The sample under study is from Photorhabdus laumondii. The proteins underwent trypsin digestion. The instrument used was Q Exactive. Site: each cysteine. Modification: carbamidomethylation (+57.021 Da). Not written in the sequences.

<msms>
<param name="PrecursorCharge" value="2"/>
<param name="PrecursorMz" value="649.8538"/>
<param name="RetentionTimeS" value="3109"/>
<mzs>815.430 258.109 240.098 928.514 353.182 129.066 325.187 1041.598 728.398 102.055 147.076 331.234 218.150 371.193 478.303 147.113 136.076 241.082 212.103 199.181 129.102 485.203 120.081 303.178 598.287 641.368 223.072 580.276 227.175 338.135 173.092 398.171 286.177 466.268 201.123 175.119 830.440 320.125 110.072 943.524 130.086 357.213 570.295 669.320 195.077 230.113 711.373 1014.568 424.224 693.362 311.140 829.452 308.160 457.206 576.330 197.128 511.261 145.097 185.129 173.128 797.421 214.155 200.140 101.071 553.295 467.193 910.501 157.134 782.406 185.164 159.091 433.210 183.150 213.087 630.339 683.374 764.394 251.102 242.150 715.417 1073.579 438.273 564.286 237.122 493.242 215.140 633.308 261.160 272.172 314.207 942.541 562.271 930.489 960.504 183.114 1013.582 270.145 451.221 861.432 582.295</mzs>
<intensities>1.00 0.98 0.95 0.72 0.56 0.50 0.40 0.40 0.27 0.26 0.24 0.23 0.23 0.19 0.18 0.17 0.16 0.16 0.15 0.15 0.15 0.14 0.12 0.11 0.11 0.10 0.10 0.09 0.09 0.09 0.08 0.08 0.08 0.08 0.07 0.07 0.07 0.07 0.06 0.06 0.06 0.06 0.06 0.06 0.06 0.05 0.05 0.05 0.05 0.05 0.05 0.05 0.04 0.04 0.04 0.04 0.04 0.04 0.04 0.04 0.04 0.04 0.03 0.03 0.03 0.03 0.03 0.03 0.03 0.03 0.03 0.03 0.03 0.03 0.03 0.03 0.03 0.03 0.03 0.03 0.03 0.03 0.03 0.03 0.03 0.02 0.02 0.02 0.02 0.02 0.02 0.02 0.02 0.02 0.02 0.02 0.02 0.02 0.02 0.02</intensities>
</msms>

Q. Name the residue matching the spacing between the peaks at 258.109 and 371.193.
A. It works out to 113.084, which fits leucine or isoleucine (L/I) (residue mass 113.084).

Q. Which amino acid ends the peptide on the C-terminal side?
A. K (lysine).

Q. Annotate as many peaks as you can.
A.
- 101.071: Imm-Q
- 102.055: a1
- 120.081: Imm-F
- 129.102: y1-H2O
- 130.086: y1-NH3
- 136.076: Imm-Y
- 147.113: y1
- 157.134: internal LA-CO
- 185.129: internal LA
- 199.181: internal IL-CO
- 200.140: y2-H2O
- 201.123: y2-NH3
- 214.155: internal QI-CO
- 218.150: y2
- 227.175: internal IL
- 230.113: a2
- 240.098: b2-H2O
- 241.082: b2-NH3
- 242.150: internal QI
- 251.102: internal SY
- 258.109: b2
- 261.160: internal FL
- 311.140: internal YF
- 314.207: y3-NH3
- 320.125: internal SSY-H2O
- 331.234: y3
- 338.135: internal SSY
- 353.182: b3-H2O
- 371.193: b3
- 398.171: internal SYF
- 424.224: internal YFL
- 451.221: internal LSSY
- 466.268: b4-H2O
- 478.303: y4
- 485.203: internal SSYF
- 511.261: internal SYFL
- 553.295: b5-H2O
- 576.330: y10-H2O++
- 641.368: y5
- 711.373: y6-NH3
- 728.398: y6
- 797.421: y7-H2O
- 815.430: y7
- 910.501: y8-H2O
- 928.514: y8
- 1041.598: y9

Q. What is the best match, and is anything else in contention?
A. EQILSSYFLAK - 0.99
Looks chimeric with: TALAIDAIINQR [z=2] - b2 173.092, y1 175.119, b3 286.177, y2 303.178, b4 357.213, y7 829.452, y8 942.541, y9 1013.582